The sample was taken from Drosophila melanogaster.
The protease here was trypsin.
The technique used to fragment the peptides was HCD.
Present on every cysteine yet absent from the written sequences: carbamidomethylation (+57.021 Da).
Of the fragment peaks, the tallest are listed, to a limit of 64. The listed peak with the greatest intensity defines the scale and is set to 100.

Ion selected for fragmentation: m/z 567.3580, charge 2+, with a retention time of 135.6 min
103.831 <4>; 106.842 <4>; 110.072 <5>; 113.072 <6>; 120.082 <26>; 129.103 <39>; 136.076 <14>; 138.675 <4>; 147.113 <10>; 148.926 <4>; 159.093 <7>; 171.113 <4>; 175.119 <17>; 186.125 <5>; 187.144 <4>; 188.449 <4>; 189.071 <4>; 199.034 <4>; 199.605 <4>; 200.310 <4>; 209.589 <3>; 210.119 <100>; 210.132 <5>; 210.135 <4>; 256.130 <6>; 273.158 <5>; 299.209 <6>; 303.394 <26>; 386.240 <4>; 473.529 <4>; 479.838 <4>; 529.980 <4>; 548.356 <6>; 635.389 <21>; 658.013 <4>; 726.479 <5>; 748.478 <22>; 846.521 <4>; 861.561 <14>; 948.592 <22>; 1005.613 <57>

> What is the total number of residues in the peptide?
The peptide is 10 residues long.

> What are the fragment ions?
{"y9": 1005.613, "immonium F": 120.082, "y6": 748.478, "y8": 948.592, "y5": 635.389, "y1": 175.119, "y7": 861.561, "y4": 548.356, "b3-NH3": 256.130, "b3": 273.158, "b2": 186.125, "b8": 846.521, "b4": 386.240}

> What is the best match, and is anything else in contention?
KGSLLSFLLR (99%)

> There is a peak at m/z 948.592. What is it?
Peak m/z 948.592 -> y8: the last 8 residues (SLLSFLLR), charge 1+.

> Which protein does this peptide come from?
Aldehyde dehydrogenase type III, isoform Q (Aldh-III, A0A0C4DHC8), residues 518 to 527; the same sequence is also encoded elsewhere (other genes: 2).